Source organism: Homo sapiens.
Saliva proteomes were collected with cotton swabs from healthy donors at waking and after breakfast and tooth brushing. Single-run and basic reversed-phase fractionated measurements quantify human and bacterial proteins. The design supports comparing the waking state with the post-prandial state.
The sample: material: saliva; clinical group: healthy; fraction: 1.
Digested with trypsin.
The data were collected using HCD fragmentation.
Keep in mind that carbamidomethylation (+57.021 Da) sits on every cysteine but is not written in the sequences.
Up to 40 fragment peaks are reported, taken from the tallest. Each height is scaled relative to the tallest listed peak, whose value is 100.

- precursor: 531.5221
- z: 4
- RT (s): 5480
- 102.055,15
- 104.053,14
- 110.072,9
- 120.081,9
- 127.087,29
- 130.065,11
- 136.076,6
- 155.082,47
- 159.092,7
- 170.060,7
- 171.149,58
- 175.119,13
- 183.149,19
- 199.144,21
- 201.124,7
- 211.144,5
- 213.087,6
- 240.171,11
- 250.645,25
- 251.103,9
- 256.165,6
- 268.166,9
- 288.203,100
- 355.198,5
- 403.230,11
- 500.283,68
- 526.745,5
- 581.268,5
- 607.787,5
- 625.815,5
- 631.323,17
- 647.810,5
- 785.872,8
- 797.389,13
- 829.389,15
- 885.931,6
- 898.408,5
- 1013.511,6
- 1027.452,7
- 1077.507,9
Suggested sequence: VVGPISGADLHGM(+15.99)LEMPDLR (confident)
Modified residues: oxidation on M13
Error: +2.0 ppm
Stretches of unproven order: G7-L10, G12-M13, L14-E15
Peaks accounted for: y1 175.119, y2 288.203, y3 403.230, y4 500.283, y4^2 250.645, y5 631.323, y9 1077.507, y10^2 607.787, y14^2 785.872, y15^2 829.389, y16^2 885.931, b2 199.144, b3 256.165, b13^2 625.815, y9-CH4SO 1013.511, y15-CH4SO^2 797.389, a2 171.149, int. GP-CO 127.087, int. GP 155.082, int. PI-CO 183.149, int. IS 201.124, int. PI 211.144, int. PD 213.087, int. GPI 268.166, int. GPIS 355.198, imm(E) 102.055, imm(M) 104.053, imm(H) 110.072